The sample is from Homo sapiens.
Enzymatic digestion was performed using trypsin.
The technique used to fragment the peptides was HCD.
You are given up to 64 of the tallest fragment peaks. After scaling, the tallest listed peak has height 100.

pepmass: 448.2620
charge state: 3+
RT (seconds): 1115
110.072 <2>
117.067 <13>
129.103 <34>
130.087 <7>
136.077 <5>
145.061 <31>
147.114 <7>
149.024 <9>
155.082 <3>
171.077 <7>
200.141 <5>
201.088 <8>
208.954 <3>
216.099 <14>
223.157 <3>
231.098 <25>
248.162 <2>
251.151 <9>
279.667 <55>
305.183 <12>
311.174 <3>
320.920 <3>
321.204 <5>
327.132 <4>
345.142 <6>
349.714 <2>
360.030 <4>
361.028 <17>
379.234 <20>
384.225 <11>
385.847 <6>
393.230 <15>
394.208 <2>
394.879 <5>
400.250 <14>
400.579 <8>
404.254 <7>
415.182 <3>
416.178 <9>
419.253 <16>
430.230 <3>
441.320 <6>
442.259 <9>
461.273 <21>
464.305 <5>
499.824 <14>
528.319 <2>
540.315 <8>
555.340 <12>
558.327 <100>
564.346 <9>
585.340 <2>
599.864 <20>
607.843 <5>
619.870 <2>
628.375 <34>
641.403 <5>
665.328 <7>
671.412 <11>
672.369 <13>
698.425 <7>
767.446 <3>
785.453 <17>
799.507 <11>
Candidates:
* SGAEAKKLPGVGTK (secure, 99%)
Chemical formula: C58H103N17O19
Monoisotopic mass: 1341.7616 Da
Error: +1.9 ppm
Matched intensity: 75%
Bond coverage: 13 of 13
Neutral mass: 1341.764 Da
Residues the ladder does not order: none
Assignments: y1 147.114, y2 248.162, y3 305.183, y4 404.254, y5 461.273, y6 558.327, y6 2+ 279.667, y7 671.412, y8 799.507, y9 2+ 464.305, y10 2+ 499.824, y11 2+ 564.346, y12 2+ 599.864, y13 2+ 628.375, y13 3+ 419.253, b2 145.061, b3 216.099, b4 345.142, b5 416.178, b7 672.369, b8 785.453, b8 2+ 393.230, y1-H2O 129.103, y1-NH3 130.087, y6-H2O 540.315, y11-H2O 2+ 555.340, b4-H2O 327.132, b8-H2O 767.446, b8-H2O 2+ 384.225, a2 117.067, precursor-H2O 3+ 442.259, int(PG) 155.082, int(AK) 200.141, int(AE) 201.088, int(PGVG) 311.174, int(AKKL) 441.320